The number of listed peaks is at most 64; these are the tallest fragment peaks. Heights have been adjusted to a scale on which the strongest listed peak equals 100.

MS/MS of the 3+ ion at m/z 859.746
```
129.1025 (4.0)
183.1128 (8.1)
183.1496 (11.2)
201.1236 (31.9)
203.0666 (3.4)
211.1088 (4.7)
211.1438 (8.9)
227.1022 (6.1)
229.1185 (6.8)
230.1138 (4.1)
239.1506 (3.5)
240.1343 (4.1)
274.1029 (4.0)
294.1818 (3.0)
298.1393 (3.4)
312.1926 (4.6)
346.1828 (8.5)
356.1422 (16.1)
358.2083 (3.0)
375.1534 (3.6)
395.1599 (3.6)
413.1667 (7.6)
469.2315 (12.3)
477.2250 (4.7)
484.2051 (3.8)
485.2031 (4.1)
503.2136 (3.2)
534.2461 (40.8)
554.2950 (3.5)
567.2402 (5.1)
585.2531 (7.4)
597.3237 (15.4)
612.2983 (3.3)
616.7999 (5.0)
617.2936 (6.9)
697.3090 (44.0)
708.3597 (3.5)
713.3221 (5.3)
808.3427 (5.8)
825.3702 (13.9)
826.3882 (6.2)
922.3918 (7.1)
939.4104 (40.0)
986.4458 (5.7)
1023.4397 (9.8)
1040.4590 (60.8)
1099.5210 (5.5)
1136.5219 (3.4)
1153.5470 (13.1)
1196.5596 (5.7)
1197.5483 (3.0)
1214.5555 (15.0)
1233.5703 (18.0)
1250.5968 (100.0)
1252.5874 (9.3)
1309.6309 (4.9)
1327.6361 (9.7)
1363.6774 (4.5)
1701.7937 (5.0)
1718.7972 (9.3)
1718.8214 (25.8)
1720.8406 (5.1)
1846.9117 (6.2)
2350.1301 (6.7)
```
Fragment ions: 183.15 LP-CO internal; 201.12 a2; 203.07 SD internal; 211.11 b2-H2O; 211.14 LP internal; 227.10 PE internal; 229.12 b2; 230.11 TQ internal; 274.10 SDA internal; 294.18 PLT-H2O internal; 298.14 b3-H2O; 312.19 PLT internal; 346.18 y4; 358.21 TQK internal; 375.15 SDAT internal; 413.17 b4-H2O; 469.23 PEEL internal; 477.23 y5; 484.21 b5-H2O; 534.25 y6; 554.30 PLTNQ internal; 585.25 b6-H2O; 616.80 y12-H2O++; 617.29 y12-NH3++; 697.31 y7; 808.34 y8-NH3; 825.37 y8; 922.39 y9-NH3; 939.41 y9; 1023.44 y10-NH3; 1040.46 y10; 1136.52 y11-NH3; 1153.55 y11; 1214.56 b11; 1233.57 y12-NH3; 1250.60 y12; 1309.63 b12-H2O; 1327.64 b12; 1363.68 y13; 1701.79 y16-NH3; 1718.82 y16; 1846.91 y17
Matches:
#1 EVSDATQKPEELPLTNQYGMGGGR | confident, 99%
Modified residues: none | Calculated mass: 2576.2177 Da | Intensity explained: 81% | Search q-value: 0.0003 | Organism: Trichoplusia ni

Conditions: The study's record names Spodoptera frugiperda and Trichoplusia ni. Recorded for this sample: strain: High Five; material: cells; extract: tryptic peptides, high pH reversed-phase prefractionated; method: MaxQuant Andromeda peak list, HCD FTMS. Cleaved with trypsin. Charge deconvolution was applied to those fragments whose charge was readable.